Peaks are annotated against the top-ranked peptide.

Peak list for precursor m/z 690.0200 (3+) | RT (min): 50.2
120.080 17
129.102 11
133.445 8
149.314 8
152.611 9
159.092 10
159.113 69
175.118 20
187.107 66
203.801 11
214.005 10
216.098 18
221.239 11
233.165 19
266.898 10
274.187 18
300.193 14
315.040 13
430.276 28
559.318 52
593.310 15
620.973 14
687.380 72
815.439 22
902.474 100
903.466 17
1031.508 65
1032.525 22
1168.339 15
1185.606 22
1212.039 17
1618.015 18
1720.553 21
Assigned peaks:
y1+ +R	175.12
y2+ +V	274.19
y4+ +GV	430.28
y5+ +E	559.32
y6+ +Q	687.38
y7+ +Q	815.44
y8+ +S	902.47
y9+ +E	1031.51
b2+ +SV	187.11
b3+ +L	300.19
a2+	159.11
internal-SQ	216.10
immonium F	120.08
Peptide matches:
* SVLFFSGDALESQQEGVVR (prob. 99%)
Modified residues: none; Molecular formula: C91H142N24O31; Error: +5.3 ppm; Share of listed intensity explained: 67%; Cleavages seen: 10 of 18; From protein: Nucleosome assembly protein 1-like 2 (NAP1L2, Q9ULW6); Location: 404-422; Precursor neutral mass: 2067.038 Da

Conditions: The material is from Homo sapiens. The digest was prepared with trypsin. Fragmentation was done with HCD.